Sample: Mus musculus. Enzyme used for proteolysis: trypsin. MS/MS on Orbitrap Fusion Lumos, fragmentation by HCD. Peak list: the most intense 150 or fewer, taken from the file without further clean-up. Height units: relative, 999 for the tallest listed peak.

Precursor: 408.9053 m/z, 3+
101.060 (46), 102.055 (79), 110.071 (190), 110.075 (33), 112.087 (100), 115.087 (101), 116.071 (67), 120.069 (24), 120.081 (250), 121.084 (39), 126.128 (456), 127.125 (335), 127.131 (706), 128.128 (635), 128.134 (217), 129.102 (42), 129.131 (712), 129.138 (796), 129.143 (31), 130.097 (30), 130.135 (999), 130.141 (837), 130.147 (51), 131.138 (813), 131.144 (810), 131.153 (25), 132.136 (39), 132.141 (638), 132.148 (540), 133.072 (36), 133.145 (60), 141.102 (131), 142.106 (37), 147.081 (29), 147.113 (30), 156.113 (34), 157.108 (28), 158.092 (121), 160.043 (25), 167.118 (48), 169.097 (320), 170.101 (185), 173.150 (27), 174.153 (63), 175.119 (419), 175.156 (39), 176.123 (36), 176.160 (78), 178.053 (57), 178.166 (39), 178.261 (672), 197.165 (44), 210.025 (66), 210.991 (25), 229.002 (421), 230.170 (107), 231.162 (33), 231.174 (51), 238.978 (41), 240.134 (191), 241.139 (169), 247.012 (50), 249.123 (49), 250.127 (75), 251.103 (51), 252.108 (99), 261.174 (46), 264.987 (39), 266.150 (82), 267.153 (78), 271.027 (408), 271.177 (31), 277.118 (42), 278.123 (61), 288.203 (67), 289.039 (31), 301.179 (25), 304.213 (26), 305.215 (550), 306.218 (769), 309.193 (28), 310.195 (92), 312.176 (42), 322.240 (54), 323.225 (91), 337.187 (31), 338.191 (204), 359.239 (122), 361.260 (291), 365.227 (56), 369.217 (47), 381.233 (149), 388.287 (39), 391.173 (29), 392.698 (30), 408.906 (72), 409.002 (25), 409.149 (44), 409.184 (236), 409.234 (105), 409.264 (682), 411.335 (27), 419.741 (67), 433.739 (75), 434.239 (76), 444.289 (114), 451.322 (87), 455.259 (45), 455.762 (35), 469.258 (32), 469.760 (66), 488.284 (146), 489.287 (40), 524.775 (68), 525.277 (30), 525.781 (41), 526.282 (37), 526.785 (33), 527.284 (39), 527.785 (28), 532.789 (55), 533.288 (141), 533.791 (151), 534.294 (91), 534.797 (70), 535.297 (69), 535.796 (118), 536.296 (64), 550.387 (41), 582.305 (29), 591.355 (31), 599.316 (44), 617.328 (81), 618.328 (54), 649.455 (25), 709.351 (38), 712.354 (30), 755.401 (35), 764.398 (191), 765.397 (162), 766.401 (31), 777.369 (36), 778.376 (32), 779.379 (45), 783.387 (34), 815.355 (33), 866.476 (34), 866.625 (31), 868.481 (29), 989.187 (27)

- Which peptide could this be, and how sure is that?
  [TMTpro]-RFEEALR
ID confidence: near certain, 99%

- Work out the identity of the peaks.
  175.119 y_1, 288.203 y_2, 359.239 y_3, 488.284 y_4, 617.328 y_5, 764.398 y_6, 231.162 b_1(2+), 369.217 b_3(2+), 866.476 b_4, 433.739 b_4(2+), 469.258 b_5(2+), 157.108 y_1-H2O, 158.092 y_1-NH3, 271.177 y_2-NH3, 599.316 y_5-H2O, 591.355 b_2-NH3, 408.906 parent(3+), 102.055 immonium E, 112.087 immonium R-NH3, 120.081 immonium F, 305.215 cleaved tag, 126.128 reporter, 127.125 reporter, 127.131 reporter, 128.128 reporter, 128.134 reporter, 129.131 reporter, 129.138 reporter, 129.143 reporter, 130.135 reporter, 130.141 reporter, 130.147 reporter, 131.138 reporter, 131.144 reporter, 132.136 reporter, 132.141 reporter, 132.148 reporter, 133.145 reporter, 121.084 immonium F isotope, 176.123 y_1 isotope, 434.239 b_4(2+) isotope, 489.287 y_4 isotope, 618.328 y_5 isotope, 765.397 y_6 isotope, 766.401 y_6 2nd isotope

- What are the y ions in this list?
  y1, y2, y3, y4, y5 and y6.

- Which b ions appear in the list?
  b1, b3, b4 and b5.

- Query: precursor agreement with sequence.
  The expected m/z is 408.9055, making the error -0.5 ppm.

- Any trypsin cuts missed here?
  No cut occurred after R1, so the count is 1.